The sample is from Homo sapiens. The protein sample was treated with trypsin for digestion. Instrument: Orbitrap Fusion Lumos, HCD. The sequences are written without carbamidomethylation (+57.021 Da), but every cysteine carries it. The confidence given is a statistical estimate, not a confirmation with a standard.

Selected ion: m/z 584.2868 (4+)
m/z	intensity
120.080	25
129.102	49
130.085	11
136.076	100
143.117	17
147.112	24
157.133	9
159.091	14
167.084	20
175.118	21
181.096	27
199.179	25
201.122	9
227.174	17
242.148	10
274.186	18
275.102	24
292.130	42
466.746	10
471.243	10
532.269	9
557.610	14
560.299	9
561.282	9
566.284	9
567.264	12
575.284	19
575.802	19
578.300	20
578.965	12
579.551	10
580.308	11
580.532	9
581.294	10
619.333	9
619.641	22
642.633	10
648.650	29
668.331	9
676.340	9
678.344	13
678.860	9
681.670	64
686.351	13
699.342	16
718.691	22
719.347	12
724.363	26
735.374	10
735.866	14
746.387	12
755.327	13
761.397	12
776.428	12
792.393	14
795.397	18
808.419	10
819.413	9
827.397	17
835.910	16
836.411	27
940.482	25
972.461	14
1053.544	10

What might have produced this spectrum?
YQVSWSLDHKSAHAGTYEVR, almost certain, 99%

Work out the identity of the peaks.
- 136.076: Y immonium
- 159.091: W immonium
- 175.118: y1
- 201.122: internal SL
- 274.186: y2
- 275.102: b2-17
- 292.130: b2
- 557.610: y15^3
- 566.284: y4
- 619.641: y16^3
- 648.650: y17^3
- 678.344: y12^2
- 681.670: y18^3
- 724.363: y6
- 735.866: y13^2
- 792.393: y14^2
- 795.397: y7
- 827.397: y15-17^2
- 835.910: y15^2
- 836.411: y15^2 M+1
- 972.461: y17^2

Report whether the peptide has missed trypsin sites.
Total missed: 1 (after K10).

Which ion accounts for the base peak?
The peak at m/z 136.076 is Y immonium: the immonium ion of tyrosine.